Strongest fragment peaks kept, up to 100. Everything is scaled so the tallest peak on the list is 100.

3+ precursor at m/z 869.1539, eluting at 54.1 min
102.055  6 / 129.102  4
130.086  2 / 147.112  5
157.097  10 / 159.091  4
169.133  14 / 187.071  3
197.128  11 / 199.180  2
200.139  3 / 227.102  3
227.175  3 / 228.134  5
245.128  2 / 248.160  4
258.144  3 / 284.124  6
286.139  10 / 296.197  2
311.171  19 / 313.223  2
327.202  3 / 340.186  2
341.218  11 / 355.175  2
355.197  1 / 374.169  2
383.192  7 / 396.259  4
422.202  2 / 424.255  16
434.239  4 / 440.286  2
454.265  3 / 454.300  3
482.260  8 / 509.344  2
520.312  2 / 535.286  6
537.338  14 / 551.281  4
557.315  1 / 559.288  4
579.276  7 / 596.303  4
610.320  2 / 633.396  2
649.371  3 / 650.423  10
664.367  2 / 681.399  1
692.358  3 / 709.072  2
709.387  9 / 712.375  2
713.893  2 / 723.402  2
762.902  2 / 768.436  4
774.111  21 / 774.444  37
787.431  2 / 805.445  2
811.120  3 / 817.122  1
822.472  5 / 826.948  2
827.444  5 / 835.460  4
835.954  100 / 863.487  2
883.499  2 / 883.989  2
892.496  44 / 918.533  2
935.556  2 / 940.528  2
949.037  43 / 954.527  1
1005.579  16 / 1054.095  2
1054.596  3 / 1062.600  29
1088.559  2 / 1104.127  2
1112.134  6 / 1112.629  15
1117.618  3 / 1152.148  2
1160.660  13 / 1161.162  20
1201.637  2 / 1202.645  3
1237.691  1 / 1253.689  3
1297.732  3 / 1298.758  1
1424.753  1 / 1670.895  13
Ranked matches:
#1 VGEPVNLLIPFQ(+0.98)GKPRPQVTWTK (0.99)
Modified residues: deamidation on Q12
Calculated mass: 2604.4428 Da
Precursor mass error: -1.1 ppm
Intensity explained: 91%
Bonds covered: 17 of 22
Protein match: Myosin-binding protein C, cardiac-type (MYBPC3, Q14896)
Residues: 987-1009
Organism: Homo sapiens
Peak identities: 102.055 = imm(E) | 129.102 = a2+ | 130.086 = y1-NH3+ | 147.112 = y1+ | 157.097 = b2+ | 159.091 = imm(W) | 169.133 = PV-CO internal | 187.071 = GE internal | 197.128 = PV internal | 199.180 = LL-CO internal | 200.139 = NL-CO internal | 227.102 = EP internal | 227.175 = LL internal | 228.134 = NL internal | 245.128 = PF internal | 248.160 = y2+ | 258.144 = a3+ | 284.124 = GEP internal | 286.139 = b3+ | 311.171 = PVN internal | 327.202 = VNL internal | 341.218 = NLL internal | 355.197 = a4+ | 374.169 = PFQ(+0.98) internal | 383.192 = b4+ | 424.255 = PVNL internal | 434.239 = y3+ | 440.286 = VNLL internal | 454.265 = a5+ | 454.300 = NLLI internal | 482.260 = b5+ | 535.286 = y4+ | 537.338 = PVNLL internal | 559.288 = PFQ(+0.98)GK internal | 579.276 = b6-NH3+ | 596.303 = b6+ | 649.371 = y11++ | 650.423 = PVNLLI internal | 692.358 = b7-NH3+ | 709.387 = b7+ | 713.893 = y12++ | 774.111 = y20+++ | 774.444 = y20+++ M+1 | 787.431 = y13++ | 805.445 = b8-NH3+ | 817.122 = y21+++ | 822.472 = b8+ | 826.948 = y14-H2O++ | 827.444 = y14-NH3++ | 835.954 = y14++ | 883.989 = y15-NH3++ | 892.496 = y15++ | 918.533 = b9-NH3+ | 935.556 = b9+ | 940.528 = y16-NH3++ | 949.037 = y16++ | 1005.579 = y17++ | 1054.095 = y18-NH3++ | 1054.596 = y18-NH3++ M+1 | 1062.600 = y18++ | 1112.134 = y19++ | 1112.629 = y9+ | 1152.148 = y20-NH3++ | 1160.660 = y20++ | 1161.162 = y20++ M+1 | 1253.689 = y22++ | 1297.732 = y11+ | 1670.895 = y14+

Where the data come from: Taxonomy: Homo sapiens. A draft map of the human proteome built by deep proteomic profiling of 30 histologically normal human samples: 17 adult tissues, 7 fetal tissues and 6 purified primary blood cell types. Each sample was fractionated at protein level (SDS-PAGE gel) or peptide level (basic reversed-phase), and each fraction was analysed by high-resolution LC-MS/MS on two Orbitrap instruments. Sample details: clinical group: histologically normal; time: fetal; material: heart; extract: SDS-PAGE gel protein fractionation; method: gel fractionation, LTQ Orbitrap Velos; fraction: 04. The enzyme used for digestion was trypsin. Fragmentation = HCD.